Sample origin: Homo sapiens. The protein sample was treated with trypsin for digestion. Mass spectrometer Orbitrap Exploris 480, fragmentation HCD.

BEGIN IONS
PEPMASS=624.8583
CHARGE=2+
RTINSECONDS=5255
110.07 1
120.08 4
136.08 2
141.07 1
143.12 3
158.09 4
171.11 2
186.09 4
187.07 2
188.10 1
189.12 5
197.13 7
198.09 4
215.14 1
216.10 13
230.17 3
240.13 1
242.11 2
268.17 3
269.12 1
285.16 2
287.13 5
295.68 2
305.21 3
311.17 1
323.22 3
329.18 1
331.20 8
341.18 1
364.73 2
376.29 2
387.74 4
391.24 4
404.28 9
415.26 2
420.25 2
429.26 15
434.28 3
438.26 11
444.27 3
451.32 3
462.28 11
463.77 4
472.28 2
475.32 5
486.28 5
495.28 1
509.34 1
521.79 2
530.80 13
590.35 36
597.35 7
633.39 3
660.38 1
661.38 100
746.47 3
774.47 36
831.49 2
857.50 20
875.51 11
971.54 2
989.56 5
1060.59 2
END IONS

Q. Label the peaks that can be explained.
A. 189.12 y2 +VA, 404.28 b1 +(tmtpro)-V, 475.32 b2 +A, 590.35 b3 +D, 661.38 b4 +A, 774.47 b5 +L, 875.51 b6 +T, 989.56 b7 +N, 1060.59 b8 +A, 171.11 y2-H2O, 857.50 b6-H2O, 971.54 b7-H2O, 376.29 a1, 633.39 a4, 746.47 a5, 158.09 internal-NA-CO, 186.09 internal-NA, 187.07 internal-AD, 188.10 internal-TN-CO, 197.13 internal-LT-H2O, 198.09 internal-TN-H2O, 215.14 internal-LT, 216.10 internal-TN, 269.12 internal-TNA-H2O, 285.16 internal-NAV, 287.13 internal-TNA, 311.17 internal-LTN-H2O, 329.18 internal-LTN, 305.21 intact tag

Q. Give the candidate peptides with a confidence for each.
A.
* (tmtpro)-VADALTNAVA (confidence 99%)

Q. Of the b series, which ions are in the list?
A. b1, b2, b3, b4, b5, b6, b7 and b8.

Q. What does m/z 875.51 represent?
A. The peak at m/z 875.51 is b6: the first 6 residues (VADALT), charge 1+.

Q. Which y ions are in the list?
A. y2.